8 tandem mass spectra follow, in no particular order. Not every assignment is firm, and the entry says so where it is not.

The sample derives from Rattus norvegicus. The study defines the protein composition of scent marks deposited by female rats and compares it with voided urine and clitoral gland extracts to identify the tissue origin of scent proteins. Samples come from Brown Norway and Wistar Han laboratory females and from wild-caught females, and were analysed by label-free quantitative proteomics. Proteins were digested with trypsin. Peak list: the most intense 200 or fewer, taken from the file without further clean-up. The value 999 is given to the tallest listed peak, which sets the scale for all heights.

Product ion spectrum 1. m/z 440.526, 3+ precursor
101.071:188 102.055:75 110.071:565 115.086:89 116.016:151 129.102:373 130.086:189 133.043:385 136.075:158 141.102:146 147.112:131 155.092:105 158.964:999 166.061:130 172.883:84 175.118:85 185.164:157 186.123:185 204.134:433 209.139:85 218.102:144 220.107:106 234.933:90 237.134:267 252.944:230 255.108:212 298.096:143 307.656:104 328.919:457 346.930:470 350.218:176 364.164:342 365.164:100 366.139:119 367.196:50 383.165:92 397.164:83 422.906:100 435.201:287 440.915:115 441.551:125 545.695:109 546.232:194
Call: IVHC(+57.02)SC(+57.02)QAC(+57.02)GK
Conf.: high, 90%
Runners-up: none close
Calculated monoisotopic mass: 1318.5580 Da
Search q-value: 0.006
Interpreted peaks: 110.071 = imm. H, 204.134 = y(2), 133.043 = imm. C(cam), 129.102 = y(1)-H2O, 364.164 = y(3), 435.201 = y(4), 546.232 = y(5)-NH3, 130.086 = y(1)-NH3, 101.071 = imm. Q, 186.123 = y(2)-H2O, 350.218 = b(3), 185.164 = a(2), 218.102 = y(4)^2+, 147.112 = y(1), 545.695 = y(9)-NH3^2+, 365.164 = y(3) 13C, 397.164 = internal VHC(+57.02)

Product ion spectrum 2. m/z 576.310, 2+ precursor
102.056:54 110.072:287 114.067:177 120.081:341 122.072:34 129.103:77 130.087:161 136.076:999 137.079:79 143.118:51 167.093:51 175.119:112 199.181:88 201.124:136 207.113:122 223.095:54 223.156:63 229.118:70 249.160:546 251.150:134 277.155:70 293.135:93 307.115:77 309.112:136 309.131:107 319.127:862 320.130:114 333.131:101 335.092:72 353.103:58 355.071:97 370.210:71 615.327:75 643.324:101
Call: unidentified

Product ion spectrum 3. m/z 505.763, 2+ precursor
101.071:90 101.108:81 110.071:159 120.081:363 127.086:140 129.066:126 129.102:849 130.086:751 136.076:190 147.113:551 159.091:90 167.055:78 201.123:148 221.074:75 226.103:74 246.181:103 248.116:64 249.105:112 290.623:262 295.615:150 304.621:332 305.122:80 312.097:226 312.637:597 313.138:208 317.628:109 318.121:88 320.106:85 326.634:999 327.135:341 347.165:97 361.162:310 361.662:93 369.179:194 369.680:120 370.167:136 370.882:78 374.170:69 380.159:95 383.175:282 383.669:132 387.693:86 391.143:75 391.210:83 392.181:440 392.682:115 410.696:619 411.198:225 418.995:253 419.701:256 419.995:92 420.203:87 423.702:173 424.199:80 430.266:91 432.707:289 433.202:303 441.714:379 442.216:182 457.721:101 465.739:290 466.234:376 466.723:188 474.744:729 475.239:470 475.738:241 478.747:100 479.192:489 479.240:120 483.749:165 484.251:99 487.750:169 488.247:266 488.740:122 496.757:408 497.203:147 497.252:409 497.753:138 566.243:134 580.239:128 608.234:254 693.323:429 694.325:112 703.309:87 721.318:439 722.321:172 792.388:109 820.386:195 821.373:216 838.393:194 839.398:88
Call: unidentified

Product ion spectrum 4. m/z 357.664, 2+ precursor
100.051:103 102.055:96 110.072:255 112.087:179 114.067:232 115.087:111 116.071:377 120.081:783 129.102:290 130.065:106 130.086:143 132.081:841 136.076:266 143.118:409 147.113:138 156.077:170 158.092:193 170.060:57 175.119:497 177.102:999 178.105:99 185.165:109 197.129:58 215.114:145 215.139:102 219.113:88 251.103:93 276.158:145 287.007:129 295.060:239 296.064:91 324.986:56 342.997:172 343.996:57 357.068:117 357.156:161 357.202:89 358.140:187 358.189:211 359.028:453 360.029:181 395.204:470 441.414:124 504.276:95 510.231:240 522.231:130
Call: unknown

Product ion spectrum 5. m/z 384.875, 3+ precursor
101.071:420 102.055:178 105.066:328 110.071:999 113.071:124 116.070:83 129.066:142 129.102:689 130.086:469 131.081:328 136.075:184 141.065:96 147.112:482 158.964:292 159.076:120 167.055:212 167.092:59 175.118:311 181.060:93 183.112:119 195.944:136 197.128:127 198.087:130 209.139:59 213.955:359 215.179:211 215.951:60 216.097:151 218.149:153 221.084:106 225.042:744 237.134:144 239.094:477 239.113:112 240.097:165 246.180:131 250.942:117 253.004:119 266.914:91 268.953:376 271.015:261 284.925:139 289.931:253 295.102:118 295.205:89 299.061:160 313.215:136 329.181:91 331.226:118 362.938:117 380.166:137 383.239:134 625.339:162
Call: no confident match

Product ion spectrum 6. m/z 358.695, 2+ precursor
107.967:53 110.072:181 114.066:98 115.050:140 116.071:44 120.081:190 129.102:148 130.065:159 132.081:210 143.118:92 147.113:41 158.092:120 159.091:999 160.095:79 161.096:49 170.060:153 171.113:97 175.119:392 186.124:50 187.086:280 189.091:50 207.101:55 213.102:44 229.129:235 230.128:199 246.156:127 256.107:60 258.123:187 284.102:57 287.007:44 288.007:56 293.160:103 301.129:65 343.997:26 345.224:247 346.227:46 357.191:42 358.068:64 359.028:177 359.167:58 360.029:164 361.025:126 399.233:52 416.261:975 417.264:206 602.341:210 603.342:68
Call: GGWLGAR
Conf.: very low, 35%
Runners-up: none close
Interpreted peaks: 159.091 = imm. W, 416.261 = y(4), 175.119 = y(1), 229.129 = y(2)-NH3, 602.341 = y(5), 417.264 = y(4) 13C, 115.050 = b(2), 246.156 = y(2), 158.092 = y(1)-NH3, 293.160 = y(5)-NH3^2+, 171.113 = internal LG, 143.118 = internal LG-CO, 160.095 = imm. W 13C, 603.342 = y(5) 13C, 301.129 = b(3), 399.233 = y(4)-NH3, 357.191 = internal GWL

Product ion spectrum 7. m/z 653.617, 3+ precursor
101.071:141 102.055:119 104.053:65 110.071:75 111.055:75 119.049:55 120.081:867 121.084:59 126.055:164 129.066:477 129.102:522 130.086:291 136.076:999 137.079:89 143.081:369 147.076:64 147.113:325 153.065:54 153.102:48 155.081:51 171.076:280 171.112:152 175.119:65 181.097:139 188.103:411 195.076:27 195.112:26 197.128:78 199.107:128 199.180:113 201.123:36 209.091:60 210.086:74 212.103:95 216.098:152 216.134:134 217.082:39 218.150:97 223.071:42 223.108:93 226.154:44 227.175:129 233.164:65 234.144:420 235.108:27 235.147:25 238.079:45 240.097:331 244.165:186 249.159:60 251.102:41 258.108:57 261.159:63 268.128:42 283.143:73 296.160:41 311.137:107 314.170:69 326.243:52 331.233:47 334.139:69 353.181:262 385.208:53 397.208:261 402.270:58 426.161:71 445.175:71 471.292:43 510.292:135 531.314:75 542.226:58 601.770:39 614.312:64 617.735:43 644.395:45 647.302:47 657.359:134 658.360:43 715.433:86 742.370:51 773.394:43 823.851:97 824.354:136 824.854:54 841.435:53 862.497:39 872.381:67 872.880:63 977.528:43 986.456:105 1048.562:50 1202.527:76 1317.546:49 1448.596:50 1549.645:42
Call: no reliable match

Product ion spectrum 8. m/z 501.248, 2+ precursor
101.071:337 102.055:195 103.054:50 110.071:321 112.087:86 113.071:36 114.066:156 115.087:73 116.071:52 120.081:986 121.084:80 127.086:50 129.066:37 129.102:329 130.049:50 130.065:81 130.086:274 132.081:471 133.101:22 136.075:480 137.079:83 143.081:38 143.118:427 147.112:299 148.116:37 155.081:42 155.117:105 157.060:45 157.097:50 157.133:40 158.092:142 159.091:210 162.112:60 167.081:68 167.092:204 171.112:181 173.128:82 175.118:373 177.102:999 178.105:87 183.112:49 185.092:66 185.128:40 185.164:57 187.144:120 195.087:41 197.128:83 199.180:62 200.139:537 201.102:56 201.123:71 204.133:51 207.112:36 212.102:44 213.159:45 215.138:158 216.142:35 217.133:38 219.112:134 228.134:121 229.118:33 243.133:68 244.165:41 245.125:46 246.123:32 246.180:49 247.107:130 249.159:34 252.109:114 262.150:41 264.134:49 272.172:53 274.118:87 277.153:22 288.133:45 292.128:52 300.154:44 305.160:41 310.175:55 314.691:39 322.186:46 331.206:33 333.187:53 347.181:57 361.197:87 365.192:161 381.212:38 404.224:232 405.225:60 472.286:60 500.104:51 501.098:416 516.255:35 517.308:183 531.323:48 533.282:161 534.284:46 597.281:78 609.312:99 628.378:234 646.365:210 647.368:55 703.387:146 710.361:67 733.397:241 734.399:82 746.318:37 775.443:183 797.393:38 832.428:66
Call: no peptide assigned